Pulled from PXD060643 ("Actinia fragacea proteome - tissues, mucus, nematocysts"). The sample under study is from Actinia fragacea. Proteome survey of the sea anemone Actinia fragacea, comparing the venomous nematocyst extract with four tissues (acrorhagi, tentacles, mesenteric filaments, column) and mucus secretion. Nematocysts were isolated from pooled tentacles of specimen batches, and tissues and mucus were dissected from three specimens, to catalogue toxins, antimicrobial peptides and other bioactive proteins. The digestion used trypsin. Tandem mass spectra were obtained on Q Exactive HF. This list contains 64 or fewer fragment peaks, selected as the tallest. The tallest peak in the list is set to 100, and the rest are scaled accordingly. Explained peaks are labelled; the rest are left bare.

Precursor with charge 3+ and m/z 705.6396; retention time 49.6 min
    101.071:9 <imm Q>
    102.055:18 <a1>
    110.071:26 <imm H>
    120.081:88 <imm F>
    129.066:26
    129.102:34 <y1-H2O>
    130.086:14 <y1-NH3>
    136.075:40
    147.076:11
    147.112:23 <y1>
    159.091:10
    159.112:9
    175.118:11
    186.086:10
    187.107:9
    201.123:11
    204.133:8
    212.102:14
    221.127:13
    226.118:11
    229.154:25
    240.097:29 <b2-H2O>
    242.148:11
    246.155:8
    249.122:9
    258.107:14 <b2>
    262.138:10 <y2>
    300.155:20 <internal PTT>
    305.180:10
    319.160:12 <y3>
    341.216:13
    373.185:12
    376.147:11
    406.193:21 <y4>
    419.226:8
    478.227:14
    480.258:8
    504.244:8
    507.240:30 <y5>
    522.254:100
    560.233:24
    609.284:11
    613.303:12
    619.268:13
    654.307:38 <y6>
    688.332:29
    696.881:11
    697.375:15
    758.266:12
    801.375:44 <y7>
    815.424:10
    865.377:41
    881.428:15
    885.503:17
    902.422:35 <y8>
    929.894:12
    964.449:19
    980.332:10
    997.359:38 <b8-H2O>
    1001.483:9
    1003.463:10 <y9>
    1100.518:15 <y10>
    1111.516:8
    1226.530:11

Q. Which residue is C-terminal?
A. It is lysine (K).

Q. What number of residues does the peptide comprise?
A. Number of residues: 18.

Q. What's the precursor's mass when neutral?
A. 2113.897 Da. Working: subtract the proton mass 1.00728 from the m/z, then multiply by 3.

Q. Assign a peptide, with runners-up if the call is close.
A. EQFENHDDPTTFFTSGDK
Assignment confidence: near certain, 99%

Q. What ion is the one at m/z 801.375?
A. Ion y7 is the peak at m/z 801.375: the last 7 residues (FFTSGDK), charge 1+.

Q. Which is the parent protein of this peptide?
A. Anoctamin (LOC116299980, A0A6P8I7M1, Actinia tenebrosa), residues 130 to 147.